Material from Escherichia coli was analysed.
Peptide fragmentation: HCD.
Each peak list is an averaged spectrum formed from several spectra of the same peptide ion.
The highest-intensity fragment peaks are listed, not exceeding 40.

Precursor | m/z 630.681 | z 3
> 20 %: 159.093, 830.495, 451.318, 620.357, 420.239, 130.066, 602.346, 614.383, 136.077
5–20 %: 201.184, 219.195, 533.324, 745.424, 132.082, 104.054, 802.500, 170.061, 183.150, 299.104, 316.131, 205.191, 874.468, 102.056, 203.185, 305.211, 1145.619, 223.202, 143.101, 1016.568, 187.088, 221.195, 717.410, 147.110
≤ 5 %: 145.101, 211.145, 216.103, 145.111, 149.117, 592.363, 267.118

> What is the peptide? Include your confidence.
(itraq8)-DLSPLWEMYK(itraq8)
Confidence: confident

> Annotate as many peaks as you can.
451.318 [y(1)], 614.383 [y(2)], 745.424 [y(3)], 874.468 [y(4)], 420.239 [b(1)], 533.324 [b(2)], 620.357 [b(3)], 717.410 [b(4)], 830.495 [b(5)], 1016.568 [b(6)], 1145.619 [b(7)], 602.346 [b(3)-H2O], 592.363 [a(3)], 802.500 [a(5)], 183.150 [internal-PL-CO], 211.145 [internal-PL], 316.131 [internal-WE], 102.056 [immonium E], 104.054 [immonium M], 136.077 [immonium Y], 159.093 [immonium W], 305.211 [whole tag]

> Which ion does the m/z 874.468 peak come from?
The m/z 874.468 peak is y(4), meaning the last 4 residues (EMYK), charge 1+.

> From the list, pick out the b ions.
b1, b2, b3, b4, b5, b6 and b7.

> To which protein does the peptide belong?
Cysteine desulfurase IscS (iscS, P0A6B7), residues 382 to 391.

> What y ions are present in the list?
y1, y2, y3 and y4.